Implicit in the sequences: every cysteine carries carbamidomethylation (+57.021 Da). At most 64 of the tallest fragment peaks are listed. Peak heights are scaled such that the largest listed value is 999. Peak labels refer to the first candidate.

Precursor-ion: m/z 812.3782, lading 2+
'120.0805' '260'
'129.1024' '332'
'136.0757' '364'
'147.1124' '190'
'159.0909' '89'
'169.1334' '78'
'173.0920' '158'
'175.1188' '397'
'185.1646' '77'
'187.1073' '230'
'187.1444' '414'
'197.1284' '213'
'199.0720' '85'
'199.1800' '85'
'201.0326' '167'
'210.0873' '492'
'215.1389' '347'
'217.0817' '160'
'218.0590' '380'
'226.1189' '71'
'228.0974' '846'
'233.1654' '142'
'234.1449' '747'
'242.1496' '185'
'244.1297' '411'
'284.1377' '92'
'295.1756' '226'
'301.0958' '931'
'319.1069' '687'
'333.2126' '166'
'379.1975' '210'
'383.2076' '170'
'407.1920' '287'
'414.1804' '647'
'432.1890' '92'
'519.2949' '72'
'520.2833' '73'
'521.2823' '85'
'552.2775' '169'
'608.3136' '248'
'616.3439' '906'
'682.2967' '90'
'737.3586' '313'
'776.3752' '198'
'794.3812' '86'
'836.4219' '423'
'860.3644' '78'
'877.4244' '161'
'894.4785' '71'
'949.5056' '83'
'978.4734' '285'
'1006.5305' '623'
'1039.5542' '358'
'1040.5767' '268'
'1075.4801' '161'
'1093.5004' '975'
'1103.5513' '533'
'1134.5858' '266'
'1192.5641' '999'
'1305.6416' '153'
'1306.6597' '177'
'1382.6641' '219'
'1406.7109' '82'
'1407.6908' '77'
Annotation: y1-H2O (129.1024), y1 (147.1124), imm. W (159.0909), int VS (187.1073), int TI-CO (187.1444), int TI-H2O (197.1284), int DT-H2O (199.0720), int TI (215.1389), int DT (217.0817), b2 (218.0590), y2 (234.1449), int PW (284.1377), b3-H2O (301.0958), b3 (319.1069), y3 (333.2126), int PWV (383.2076), b4-H2O (414.1804), b4 (432.1890), y4 (519.2949), y5 (616.3439), y6 (776.3752), y7 (877.4244), y8 (978.4734), y9-H2O (1075.4801), y9 (1093.5004), y10 (1192.5641), y11 (1305.6416), y12 (1406.7109)
Proposed sequence: GCTIVDTTCPWVSK
Conf.: 99%
Close rivals: none close
Intensity explained: 53%
Bond coverage: 12 of 13
Stretches of unproven order: G1-C2

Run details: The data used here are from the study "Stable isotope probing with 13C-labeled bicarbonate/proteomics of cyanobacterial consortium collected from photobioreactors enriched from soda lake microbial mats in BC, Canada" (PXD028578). The sample: organism: cyanobacterial consortium (Candidatus Phormidium alkaliphilum with heterotrophic bacteria); material: cell pellet; treatment: 13C-bicarbonate (2% 13C); setting: stirred photobioreactor, 16:8 h light:dark. Enzyme: trypsin. The mass spectrometer used was Q Exactive, with HCD as the fragmentation method.